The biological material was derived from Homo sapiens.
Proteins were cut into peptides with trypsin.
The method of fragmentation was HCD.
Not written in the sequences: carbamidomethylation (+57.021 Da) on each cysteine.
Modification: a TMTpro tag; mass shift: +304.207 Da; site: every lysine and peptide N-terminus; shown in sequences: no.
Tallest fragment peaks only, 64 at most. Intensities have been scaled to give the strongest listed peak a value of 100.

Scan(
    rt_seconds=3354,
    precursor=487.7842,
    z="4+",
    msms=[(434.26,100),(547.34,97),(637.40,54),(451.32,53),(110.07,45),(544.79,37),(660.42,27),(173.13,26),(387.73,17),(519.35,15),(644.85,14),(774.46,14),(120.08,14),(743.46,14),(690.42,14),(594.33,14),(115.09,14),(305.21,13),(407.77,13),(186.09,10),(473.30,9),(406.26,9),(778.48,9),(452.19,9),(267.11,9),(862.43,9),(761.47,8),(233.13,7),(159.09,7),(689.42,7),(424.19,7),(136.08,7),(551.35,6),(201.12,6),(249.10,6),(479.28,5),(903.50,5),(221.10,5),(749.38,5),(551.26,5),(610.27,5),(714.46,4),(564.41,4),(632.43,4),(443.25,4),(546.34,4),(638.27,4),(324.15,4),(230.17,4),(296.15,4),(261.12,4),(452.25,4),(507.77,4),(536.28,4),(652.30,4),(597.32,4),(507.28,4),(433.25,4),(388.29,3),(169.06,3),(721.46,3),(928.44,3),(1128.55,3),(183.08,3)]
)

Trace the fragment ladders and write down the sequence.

At charge 4+, a precursor m/z of 487.7842 gives a neutral mass of 1947.108 Da.

y series, read from the C-terminus, starting from water plus a proton (19.018):
y1 451.32: +432.30 = K(+304.21)
y2 637.40: +186.08 = W
y3 774.46: +137.06 = H
y4 903.50: +129.04 = E
End of the y ladder to MH+: 1044.61 = an unread stretch

b ladder, read from the N-terminal end, beginning with a proton (1.007):
b1 434.26: +433.25 = E with the terminal +304.21
b2 547.34: +113.08 = L/I
b3 660.42: +113.08 = L/I
b4 761.47: +101.05 = T

Joining the ladders at b 761.47 and y 903.50: 284.15 = possibly Q + R

Together the steps give ELLT[284.15 Da]EHWK, with each open stretch written as its mass. Read L as L or I.

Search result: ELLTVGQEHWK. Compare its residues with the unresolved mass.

284.15 Da is VGQ, whose residues add up to 284.148.
Total: 1947.107 Da calculated, 1947.108 Da from the precursor.

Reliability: 99%
Peaks accounted for: y1+ (451.32), y2+ (637.40), y3+ (774.46), y3++ (387.73), y4+ (903.50), y4++ (452.25), y6++ (544.79), y7++ (594.33), y8++ (644.85), b1+ (434.26), b2+ (547.34), b3+ (660.42), b4+ (761.47), y4-H2O++ (443.25), y5-H2O++ (507.28), y5-NH3++ (507.77), y6-NH3++ (536.28), b4-H2O+ (743.46), a1+ (406.26), a2+ (519.35), a3+ (632.43), int. TV-CO (173.13), int. GQ (186.09), int. TV (201.12), int. EH-H2O (249.10), int. EH (267.11), int. HW-CO (296.15), int. HW (324.15), int. GQEH (452.19), Imm-H (110.07), Imm-W (159.09), intact tag (305.21)